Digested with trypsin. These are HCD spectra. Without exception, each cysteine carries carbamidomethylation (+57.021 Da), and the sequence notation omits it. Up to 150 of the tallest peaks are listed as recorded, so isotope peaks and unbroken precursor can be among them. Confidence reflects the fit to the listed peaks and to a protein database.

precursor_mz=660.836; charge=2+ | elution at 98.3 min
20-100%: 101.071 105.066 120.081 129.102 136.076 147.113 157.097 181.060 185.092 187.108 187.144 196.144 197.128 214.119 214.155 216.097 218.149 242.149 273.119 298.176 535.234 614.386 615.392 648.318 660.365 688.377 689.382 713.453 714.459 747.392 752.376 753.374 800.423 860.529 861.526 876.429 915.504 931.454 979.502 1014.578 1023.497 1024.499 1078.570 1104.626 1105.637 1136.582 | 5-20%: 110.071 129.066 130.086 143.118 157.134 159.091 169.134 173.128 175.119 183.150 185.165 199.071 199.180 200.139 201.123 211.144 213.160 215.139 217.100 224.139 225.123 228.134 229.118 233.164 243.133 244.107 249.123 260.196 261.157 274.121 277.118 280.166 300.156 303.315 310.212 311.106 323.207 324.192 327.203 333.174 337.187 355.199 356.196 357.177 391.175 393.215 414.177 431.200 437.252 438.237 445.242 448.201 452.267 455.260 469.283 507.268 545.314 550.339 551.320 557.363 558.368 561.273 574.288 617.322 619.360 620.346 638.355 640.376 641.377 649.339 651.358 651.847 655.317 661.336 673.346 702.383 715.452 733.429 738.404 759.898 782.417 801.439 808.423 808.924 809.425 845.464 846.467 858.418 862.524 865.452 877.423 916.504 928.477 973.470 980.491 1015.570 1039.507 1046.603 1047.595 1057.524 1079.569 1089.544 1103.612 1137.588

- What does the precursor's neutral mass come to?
  First m/z − 1.00728, then × 2: 1319.657 Da.

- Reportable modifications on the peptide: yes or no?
  Modifications to report: none.

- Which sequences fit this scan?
  #1 SPIFEVLSDDAK (prob. 0.99)

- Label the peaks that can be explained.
  y1	147.113
y2	218.149
y3	333.174
y4	448.201
y5	535.234
y6	648.318
y7	747.392
y8	876.429
y9	1023.497
y10	1136.582
y11(2+)	617.322
b2	185.092
b3	298.176
b4	445.242
b5	574.288
y1-18	129.102
y1-17	130.086
y2-18	200.139
y2-17	201.123
y8-18	858.418
b3-18	280.166
a2	157.097
imm(F)	120.081
y9 M+1	1024.499
y10 M+1	1137.588
Further peaks fit a co-eluting peptide: SQGWFVGPTVIK, charge 2, m/z 659.87; its peaks: b2 216.097, y2 260.196, b3 273.119, y5 557.363, y6 614.386, y7 713.453, y9 1046.603